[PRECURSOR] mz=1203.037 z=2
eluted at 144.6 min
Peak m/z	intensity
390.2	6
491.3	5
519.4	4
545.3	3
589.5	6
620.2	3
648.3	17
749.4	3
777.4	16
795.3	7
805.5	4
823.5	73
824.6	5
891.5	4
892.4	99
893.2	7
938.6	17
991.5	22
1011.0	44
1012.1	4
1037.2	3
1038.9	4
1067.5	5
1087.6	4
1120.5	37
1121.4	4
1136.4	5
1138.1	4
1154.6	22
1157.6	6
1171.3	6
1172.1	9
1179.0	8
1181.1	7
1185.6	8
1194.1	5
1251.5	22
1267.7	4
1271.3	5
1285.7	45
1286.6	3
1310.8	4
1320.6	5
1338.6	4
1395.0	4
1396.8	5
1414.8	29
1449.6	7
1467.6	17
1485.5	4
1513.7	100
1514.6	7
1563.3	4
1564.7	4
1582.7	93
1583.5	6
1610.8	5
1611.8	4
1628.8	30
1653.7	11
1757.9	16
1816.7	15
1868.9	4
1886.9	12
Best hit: (tmt)-C(cam)EEEDVEMSEDAYTVLTR (99%)
Formula: C96[13C]4H158N23[15N]O40S2; Calculated monoisotopic mass: 2404.0613 Da; Matched intensity: 84%; Bonds covered: 13 of 17; Observed mass: 2404.059 Da; Residues the ladder does not order: T14-R18
Peak identities:
390.2  b1
491.3  a2
519.4  b2
589.5  y5
620.2  a3
648.3  b3
749.4  a4
777.4  b4
805.5  y7-H2O
823.5  y7
824.6  y7 isotope
892.4  b5
893.2  b5 isotope
938.6  y8
991.5  b6
1067.5  y9
1120.5  b7
1121.4  b7 isotope
1154.6  y10
1194.1  prec-H2O²⁺
1251.5  b8
1267.7  y11-H2O
1285.7  y11
1286.6  y11 isotope
1320.6  b9-H2O
1338.6  b9
1396.8  y12-H2O
1414.8  y12
1449.6  b10-H2O
1467.6  b10
1513.7  y13
1514.6  y13 isotope
1564.7  b11-H2O
1582.7  b11
1583.5  b11 isotope
1610.8  y14-H2O
1628.8  y14
1653.7  b12
1757.9  y15
1816.7  b13
1868.9  y16-H2O
1886.9  y16

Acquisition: Species sampled: Homo sapiens. Recorded for this sample: run type: fraction series; strain: Jurkat; material: cells; health: T-cell acute lymphoblastic leukemia cell line; time: 4 hours; tmt channels: vehicle (DMSO) x3, ALV1 1 µM, ALV2 1 µM; fraction: 21. Proteolytic enzyme: trypsin. How were the spectra acquired? On Orbitrap Fusion Lumos, using CID. Low-resolution MS/MS; allow 0.5 m/z on fragment masses.